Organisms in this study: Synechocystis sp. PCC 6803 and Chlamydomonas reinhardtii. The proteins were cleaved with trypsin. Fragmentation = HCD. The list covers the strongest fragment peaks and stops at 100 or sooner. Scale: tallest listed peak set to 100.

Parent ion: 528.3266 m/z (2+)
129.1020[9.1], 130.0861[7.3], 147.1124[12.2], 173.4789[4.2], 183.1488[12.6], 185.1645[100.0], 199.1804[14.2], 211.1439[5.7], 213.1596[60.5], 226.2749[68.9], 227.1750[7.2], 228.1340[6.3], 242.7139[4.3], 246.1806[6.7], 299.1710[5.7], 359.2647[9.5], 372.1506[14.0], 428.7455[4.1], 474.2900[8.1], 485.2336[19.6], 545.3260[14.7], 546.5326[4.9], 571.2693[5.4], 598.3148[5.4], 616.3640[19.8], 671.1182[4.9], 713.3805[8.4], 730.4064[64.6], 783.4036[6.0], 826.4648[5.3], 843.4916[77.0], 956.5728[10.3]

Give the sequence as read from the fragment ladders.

Precursor m/z 528.3266, charge 2+, neutral mass 1054.639 Da.

y series, reading in from the C-terminus, initial value water plus a proton (19.018):
y1 147.1124: +128.0946 = K
y2 246.1806: +99.0682 = V
y3 359.2647: +113.0841 = L/I
y4 474.2900: +115.0253 = D
y5 545.3260: +71.0360 = A
y6 616.3640: +71.0380 = A
y7 730.4064: +114.0424 = N
y8 843.4916: +113.0852 = L/I
y9 956.5728: +113.0812 = L/I
Step from the last y ion to MH+: 99.07 = V

Assigned peptide VLINAADLVK, theoretical mass 1054.639 Da. These steps cannot tell L from I.

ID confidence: 99%
Ion assignments: 129.1020 (y1-H2O); 130.0861 (y1-NH3); 147.1124 (y1); 185.1645 (a2); 199.1804 (int(LI-CO)); 213.1596 (b2); 227.1750 (int(LI)); 228.1340 (int(IN)); 246.1806 (y2); 299.1710 (int(INA)); 359.2647 (y3); 372.1506 (int(NAAD)); 474.2900 (y4); 545.3260 (y5); 616.3640 (y6); 713.3805 (y7-NH3); 730.4064 (y7); 826.4648 (y8-NH3); 843.4916 (y8); 956.5728 (y9)